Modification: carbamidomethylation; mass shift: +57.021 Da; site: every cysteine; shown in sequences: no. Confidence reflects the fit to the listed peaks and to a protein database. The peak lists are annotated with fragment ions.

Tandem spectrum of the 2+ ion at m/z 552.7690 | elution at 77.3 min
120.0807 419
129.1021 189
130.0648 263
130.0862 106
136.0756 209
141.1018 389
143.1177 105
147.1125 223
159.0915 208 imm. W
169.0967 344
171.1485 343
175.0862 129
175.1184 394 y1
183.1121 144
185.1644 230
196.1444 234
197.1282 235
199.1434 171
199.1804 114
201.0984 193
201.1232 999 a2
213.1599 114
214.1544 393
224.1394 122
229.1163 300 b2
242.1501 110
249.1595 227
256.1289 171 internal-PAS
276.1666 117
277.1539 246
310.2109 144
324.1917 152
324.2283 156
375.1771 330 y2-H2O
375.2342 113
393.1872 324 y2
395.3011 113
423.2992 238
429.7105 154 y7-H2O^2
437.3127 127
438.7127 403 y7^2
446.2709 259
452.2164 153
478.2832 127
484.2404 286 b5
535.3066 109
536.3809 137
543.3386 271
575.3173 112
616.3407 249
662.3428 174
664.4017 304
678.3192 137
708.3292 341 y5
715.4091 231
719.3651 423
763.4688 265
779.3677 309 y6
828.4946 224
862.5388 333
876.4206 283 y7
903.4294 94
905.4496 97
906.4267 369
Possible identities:
1. DLPASIDW[Dioxidation]R, probability 0.90
Formula: C48H73N13O17 | Error: -1.2 ppm | Matched intensity: 30% | Backbone bonds with an ion: 6 of 8 | Protein's organism: Marchantia polymorpha | Neutral mass: 1103.523 Da | Residues whose order the peaks leave open: D1-L2, I6-D7

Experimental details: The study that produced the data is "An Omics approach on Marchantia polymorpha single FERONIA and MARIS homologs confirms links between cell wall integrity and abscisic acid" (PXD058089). Source species: Marchantia polymorpha. The peptides result from digestion with trypsin. MS/MS on Q Exactive Plus, fragmentation by HCD.